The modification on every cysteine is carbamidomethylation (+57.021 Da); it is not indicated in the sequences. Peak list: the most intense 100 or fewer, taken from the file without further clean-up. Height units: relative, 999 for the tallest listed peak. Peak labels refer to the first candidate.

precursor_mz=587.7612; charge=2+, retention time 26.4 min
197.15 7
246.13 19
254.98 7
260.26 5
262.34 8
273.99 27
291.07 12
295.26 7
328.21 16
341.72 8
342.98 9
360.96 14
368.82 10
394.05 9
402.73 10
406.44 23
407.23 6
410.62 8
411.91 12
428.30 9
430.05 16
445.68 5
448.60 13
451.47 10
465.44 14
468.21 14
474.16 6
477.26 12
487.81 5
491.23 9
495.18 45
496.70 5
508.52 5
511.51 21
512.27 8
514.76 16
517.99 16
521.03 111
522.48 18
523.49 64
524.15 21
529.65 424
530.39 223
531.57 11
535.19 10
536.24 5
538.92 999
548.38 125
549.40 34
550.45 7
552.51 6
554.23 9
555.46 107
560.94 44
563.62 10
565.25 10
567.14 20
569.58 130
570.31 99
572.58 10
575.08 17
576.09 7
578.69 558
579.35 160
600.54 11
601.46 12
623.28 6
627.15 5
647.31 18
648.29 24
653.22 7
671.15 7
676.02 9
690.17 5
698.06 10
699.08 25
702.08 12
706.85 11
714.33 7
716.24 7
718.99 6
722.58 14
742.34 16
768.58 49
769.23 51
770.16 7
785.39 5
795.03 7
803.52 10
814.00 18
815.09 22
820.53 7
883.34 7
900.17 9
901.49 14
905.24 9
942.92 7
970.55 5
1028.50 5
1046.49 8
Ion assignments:
b3 273.99
y3 406.44
y10^2 523.49
y5-H2O 530.39
y5-H2O 13C 531.57
p-H3PO4^2 538.92
y5 548.38
y5 13C 549.40
p-H2O^2 578.69
b8 769.23
b8 13C 770.16
Top candidate: [+42.0106]-SGSSS[+79.9663]VAAMKK (fairly confident); or [+42.0106]-SGSS[+79.9663]SVAAMKK (doubtful)
Modified residues: acetylation on the N-terminus and phosphorylation on S5
Molecular formula: C44H80N13O20PS
Mass error: -1.9 ppm
Protein: Guanine nucleotide-binding protein G(I)/G(S)/G(O) subunit gamma-5 (Gng5, Q80SZ7)
Residues whose order the peaks leave open: G2-S3, S4-V6, M9-K11

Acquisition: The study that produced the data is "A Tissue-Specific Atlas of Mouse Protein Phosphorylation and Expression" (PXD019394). The analysed material came from Mus musculus. Sample conditions: run type: fraction series; material: testis; extract: phosphopeptides, SCX-IMAC enrichment; fraction: 5. The enzyme used for digestion was trypsin. Note that the data were acquired on LTQ Orbitrap with CID fragmentation. Low-resolution MS/MS; allow 0.5 m/z on fragment masses.